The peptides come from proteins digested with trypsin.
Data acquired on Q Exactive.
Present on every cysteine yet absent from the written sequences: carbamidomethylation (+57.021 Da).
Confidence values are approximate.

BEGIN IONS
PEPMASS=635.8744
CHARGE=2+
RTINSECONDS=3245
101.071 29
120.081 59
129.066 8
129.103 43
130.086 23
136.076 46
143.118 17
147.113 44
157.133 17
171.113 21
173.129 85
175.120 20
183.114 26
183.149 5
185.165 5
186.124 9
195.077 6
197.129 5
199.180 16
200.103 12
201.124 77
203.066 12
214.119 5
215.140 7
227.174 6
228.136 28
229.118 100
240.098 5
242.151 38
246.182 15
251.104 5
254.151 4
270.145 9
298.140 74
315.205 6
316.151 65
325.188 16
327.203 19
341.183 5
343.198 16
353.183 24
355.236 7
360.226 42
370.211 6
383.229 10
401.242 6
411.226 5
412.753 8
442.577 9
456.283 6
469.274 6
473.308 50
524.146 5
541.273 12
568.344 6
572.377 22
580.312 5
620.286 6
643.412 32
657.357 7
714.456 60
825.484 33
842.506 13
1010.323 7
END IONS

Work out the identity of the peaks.
147.113 y1; 246.182 y2; 360.226 y3; 473.308 y4; 572.377 y5; 643.412 y6; 714.456 y7; 842.506 y8; 229.118 b2; 316.151 b3; 129.103 y1-H2O; 130.086 y1-NH3; 343.198 y3-NH3; 456.283 y4-NH3; 825.484 y8-NH3; 298.140 b3-H2O; 411.226 b4-H2O; 201.124 a2; 143.118 internal AV-CO; 171.113 internal AV; 186.124 internal NV-CO; 200.103 internal QA; 203.066 internal DS; 214.119 internal NV; 228.136 internal LN; 242.151 internal LQ; 327.203 internal VLN; 355.236 internal AAVL; 370.211 internal QAAV; 101.071 imm(Q)

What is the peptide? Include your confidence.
{"LDSLQAAVLNVK": 0.99}

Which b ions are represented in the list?
b2 and b3.

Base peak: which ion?
You are looking at b2 at m/z 229.118, which corresponds to the first 2 residues (LD), charge 1+.